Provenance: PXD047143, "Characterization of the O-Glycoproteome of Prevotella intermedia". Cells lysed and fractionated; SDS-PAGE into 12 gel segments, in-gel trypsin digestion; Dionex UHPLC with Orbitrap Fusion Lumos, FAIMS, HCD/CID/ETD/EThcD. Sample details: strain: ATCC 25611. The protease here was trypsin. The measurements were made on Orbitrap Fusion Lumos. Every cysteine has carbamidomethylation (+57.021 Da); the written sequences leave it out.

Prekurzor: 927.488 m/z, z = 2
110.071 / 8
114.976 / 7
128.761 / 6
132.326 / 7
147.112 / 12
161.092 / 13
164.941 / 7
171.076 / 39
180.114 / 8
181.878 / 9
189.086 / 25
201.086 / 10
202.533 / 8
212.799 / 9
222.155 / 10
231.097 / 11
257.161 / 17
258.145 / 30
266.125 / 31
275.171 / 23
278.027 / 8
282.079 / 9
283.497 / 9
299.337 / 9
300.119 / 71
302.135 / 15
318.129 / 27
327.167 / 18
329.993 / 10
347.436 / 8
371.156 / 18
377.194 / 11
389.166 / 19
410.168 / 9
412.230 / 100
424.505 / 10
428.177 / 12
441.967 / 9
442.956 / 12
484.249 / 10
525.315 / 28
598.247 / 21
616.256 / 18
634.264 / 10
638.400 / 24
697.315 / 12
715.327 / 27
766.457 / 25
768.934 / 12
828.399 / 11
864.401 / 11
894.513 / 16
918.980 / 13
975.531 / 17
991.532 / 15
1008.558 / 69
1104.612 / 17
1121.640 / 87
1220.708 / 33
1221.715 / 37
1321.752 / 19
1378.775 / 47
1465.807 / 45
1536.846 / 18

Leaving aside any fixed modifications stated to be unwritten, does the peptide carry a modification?
No reportable modification.

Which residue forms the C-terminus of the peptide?
Lysine [K].

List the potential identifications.
STEASGTVLNQQLIHQK [secure]

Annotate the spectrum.
y3 412.230, y9 1121.640, b3-18 300.119, y8 1008.558, y12 1378.775, y13 1465.807, b2-18 171.076, y10 iso1 1221.715, y10 1220.708, internal-HQ 266.125, y2-17 258.145, y4 525.315, b8-18 715.327, b3 318.129, y6 766.457, b2 189.086, y5 638.400, y2 275.171, y11 1321.752, b4 389.166, b7-18 616.256, y14 1536.846, b4-18 371.156, y9-17 1104.612, y2-18 257.161, y7 894.513, y8-17 991.532, internal-TEA 302.135, a2 161.092, parent-17^2 918.980, y1 147.112, y14^2 768.934, internal-TE 231.097, b9-18 828.399, b7 634.264, internal-LNQQ 484.249, internal-EA 201.086, imm. H 110.071

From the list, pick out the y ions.
y1, y2, y3, y4, y5, y6, y7, y8, y9, y10, y11, y12, y13 and y14.

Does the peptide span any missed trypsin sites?
Missed cleavages: none.

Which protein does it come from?
GNAT family N-acetyltransferase (CTM58_01735, A0A2M8TSM5), residues 281 to 297.

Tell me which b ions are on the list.
b2, b3, b4 and b7.